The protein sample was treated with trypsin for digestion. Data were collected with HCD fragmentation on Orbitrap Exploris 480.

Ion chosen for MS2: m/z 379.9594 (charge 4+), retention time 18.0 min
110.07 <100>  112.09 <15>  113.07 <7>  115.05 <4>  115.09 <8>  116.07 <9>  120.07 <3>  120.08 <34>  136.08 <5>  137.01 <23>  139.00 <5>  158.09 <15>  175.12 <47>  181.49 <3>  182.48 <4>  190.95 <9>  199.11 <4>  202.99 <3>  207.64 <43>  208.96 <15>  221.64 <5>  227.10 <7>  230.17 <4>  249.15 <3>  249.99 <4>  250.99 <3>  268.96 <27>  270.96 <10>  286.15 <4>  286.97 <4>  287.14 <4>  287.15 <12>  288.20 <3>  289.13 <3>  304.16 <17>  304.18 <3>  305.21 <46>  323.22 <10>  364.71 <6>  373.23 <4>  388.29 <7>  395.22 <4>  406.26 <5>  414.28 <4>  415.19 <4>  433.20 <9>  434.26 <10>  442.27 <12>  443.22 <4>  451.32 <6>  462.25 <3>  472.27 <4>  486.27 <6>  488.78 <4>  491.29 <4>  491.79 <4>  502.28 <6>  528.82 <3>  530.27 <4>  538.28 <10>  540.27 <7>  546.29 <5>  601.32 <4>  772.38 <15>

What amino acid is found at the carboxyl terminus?
It is arginine (R).

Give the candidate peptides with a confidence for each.
[TMTpro]-HFRPELEER, probability 99%

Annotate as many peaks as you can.
110.07 (immonium H), 112.09 (immonium R-NH3), 120.08 (immonium F), 158.09 (y(1)-NH3+), 175.12 (y(1)+), 199.11 (int(PE-CO)), 221.64 (b(1)++), 227.10 (int(PE)), 249.15 (b(3)+++), 286.15 (y(2)-H2O+), 287.14 (y(2)-NH3+), 304.16 (y(2)+), 304.18 (int(FR)), 305.21 (intact tag), 364.71 (b(3)-NH3++), 373.23 (b(3)++), 414.28 (a(1)+), 415.19 (y(3)-H2O+), 433.20 (y(3)+), 442.27 (b(1)+), 486.27 (b(5)++), 530.27 (int(FRPE)), 538.28 (y(8)++), 546.29 (y(4)+), 772.38 (y(6)+)

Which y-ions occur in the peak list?
y1, y2, y3, y4, y6 and y8.

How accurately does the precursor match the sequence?
Against the calculated m/z of 379.9602, the error is -2.2 ppm.

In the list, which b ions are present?
b1, b3 and b5.

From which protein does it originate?
NADH dehydrogenase [ubiquinone] flavoprotein 1, mitochondrial (NDUFV1, P49821), residues 441 to 449.